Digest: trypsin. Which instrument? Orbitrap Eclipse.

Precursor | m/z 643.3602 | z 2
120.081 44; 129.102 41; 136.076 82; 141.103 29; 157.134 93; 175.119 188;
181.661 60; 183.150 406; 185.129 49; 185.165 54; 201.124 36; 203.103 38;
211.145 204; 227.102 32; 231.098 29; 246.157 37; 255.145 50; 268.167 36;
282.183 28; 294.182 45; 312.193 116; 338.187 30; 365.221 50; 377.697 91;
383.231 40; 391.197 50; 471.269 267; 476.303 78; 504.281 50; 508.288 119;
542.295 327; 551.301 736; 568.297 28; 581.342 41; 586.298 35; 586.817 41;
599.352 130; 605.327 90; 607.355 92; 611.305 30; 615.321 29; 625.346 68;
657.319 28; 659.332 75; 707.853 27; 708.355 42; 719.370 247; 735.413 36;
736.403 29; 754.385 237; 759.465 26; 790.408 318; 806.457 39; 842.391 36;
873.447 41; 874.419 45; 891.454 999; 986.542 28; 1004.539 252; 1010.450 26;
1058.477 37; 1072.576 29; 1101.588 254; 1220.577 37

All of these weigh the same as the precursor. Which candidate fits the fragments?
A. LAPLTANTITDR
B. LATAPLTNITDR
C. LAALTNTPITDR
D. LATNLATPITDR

Candidate A, LAPLTANTITDR.

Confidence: very high, 99%
Interpreted peaks:
a2: 157.134
y1: 175.119
PL-CO internal: 183.150
b2: 185.129
PL internal: 211.145
b3: 282.183
PLT-H2O internal: 294.182
PLT internal: 312.193
APLT internal: 383.231
y3: 391.197
y4: 504.281
y10-H2O^2: 542.295
y10^2: 551.301
y11^2: 586.817
y5: 605.327
y6: 719.370
y7: 790.408
y8-H2O: 873.447
y8: 891.454
y9: 1004.539
y10: 1101.588
Probable second peptide in the scan: TETLTM[Oxidation]PSEDAQVAVYR (3+), giving b2 231.098, y4 508.288, y5 607.355, y6 735.413, y7 806.457